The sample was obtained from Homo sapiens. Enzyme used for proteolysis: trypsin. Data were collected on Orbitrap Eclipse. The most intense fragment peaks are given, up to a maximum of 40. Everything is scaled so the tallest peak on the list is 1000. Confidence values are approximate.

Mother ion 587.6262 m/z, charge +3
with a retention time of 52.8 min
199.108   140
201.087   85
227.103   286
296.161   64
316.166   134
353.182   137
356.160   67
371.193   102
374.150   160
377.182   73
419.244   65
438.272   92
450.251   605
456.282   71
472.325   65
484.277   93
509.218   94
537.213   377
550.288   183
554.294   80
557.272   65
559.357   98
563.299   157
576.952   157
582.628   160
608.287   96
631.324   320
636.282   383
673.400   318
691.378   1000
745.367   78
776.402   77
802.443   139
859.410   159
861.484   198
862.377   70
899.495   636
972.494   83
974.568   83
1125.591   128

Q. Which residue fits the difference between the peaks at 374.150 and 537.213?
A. The step is 163.063; tyrosine (Y) has residue mass 163.063 and matches it.

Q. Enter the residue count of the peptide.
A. 15 residues in total.

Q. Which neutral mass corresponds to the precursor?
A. 1759.857 Da, calculated as (m/z − 1.00728) × 3.

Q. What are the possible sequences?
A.
  C[+57.0215]VNYVPEPENSALLR	very high

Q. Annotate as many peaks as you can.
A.
199.108	int(PE-CO)
227.103	int(PE)
374.150	b3
377.182	int(VNY)
450.251	y8^2
472.325	y4
509.218	a4
537.213	b4
554.294	y10-H2O^2
559.357	y5
563.299	y10^2
608.287	a5
636.282	b5
673.400	y6
802.443	y7
862.377	b7
899.495	y8
1125.591	y10

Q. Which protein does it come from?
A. 26S proteasome non-ATPase regulatory subunit 2 (PSMD2, Q13200), residues 236 to 250.

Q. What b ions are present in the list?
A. b3, b4, b5 and b7.

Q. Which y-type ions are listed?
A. y4, y5, y6, y7, y8 and y10.